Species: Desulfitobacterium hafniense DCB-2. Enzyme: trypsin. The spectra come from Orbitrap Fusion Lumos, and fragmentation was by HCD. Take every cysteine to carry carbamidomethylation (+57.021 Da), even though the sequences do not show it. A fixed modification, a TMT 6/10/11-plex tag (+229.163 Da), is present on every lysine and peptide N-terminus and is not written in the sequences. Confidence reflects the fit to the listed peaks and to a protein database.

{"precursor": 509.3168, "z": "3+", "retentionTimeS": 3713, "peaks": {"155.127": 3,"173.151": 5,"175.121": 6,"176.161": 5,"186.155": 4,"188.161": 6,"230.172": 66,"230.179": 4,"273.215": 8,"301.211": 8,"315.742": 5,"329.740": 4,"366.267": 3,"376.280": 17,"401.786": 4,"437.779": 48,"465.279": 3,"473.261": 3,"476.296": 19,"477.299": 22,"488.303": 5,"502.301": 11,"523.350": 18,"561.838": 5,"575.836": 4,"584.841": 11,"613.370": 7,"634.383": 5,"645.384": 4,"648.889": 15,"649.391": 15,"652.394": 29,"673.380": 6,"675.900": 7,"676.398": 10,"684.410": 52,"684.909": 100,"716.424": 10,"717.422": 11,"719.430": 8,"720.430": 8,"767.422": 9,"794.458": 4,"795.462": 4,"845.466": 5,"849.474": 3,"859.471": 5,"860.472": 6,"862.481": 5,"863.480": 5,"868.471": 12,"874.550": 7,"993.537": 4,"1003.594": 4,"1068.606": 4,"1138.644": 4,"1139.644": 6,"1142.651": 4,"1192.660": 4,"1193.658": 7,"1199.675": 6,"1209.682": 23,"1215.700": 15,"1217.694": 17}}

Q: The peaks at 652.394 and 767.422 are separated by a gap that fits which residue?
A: Observed 115.028, residue mass 115.027, matched to aspartate (D).

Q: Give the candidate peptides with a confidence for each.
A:
1. AKTDEFK, 0.99

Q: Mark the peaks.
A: y1 = 376.280; y2 = 523.350; y3 = 652.394; y4 = 767.422; y5 = 868.471; y6^2+ = 613.370; b1 = 301.211; b2^2+ = 329.740; b4 = 874.550; b4^2+ = 437.779; b5 = 1003.594; b5^2+ = 502.301; b6^2+ = 575.836; y3-H2O = 634.383; a1 = 273.215; cleaved tag = 230.172

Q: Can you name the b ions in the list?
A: b1, b2, b4, b5 and b6.

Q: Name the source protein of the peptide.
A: Protein translocase subunit SecA (secA, Q24MT3), residues 42 to 48.